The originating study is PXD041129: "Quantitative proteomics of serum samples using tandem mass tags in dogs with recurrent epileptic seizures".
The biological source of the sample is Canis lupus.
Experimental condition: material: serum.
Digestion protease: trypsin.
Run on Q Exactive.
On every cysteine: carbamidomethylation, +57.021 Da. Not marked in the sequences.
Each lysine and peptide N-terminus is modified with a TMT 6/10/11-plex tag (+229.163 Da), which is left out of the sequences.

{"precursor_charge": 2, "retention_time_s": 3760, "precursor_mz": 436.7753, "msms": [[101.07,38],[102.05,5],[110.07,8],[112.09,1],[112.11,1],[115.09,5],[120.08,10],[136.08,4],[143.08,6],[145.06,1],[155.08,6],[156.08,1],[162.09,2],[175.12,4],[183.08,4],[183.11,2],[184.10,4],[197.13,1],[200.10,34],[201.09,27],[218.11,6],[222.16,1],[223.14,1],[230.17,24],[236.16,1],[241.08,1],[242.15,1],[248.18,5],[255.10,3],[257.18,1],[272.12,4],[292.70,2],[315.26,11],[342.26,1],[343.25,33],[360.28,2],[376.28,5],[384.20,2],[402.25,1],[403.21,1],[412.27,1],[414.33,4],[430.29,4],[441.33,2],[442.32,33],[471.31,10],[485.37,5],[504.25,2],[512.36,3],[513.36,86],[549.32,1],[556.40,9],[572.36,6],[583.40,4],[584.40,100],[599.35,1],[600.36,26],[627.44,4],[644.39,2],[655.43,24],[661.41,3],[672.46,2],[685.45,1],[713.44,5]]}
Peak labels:
y2 218.11
b1 343.25
b2 442.32
b3 513.36
b4 584.40
b5 655.43
y2-H2O 200.10
y2-NH3 201.09
y3-NH3 272.12
a1 315.26
a2 414.33
a3 485.37
a4 556.40
a5 627.44
int AA-CO 115.09
int AA 143.08
int VAA 242.15
Q immonium 101.07
intact tag 230.17
Best candidate: LVAAAQA (95%)
Modifications: only the fixed ones
Share of listed intensity explained: 74%
Bond coverage: 5 of 6
From protein: Albumin (ALB, P49822)
Organism: Canis lupus
Measured neutral mass: 871.536 Da
Peptide ends: one end was not made by the enzyme
Stretches of unproven order: Q6-A7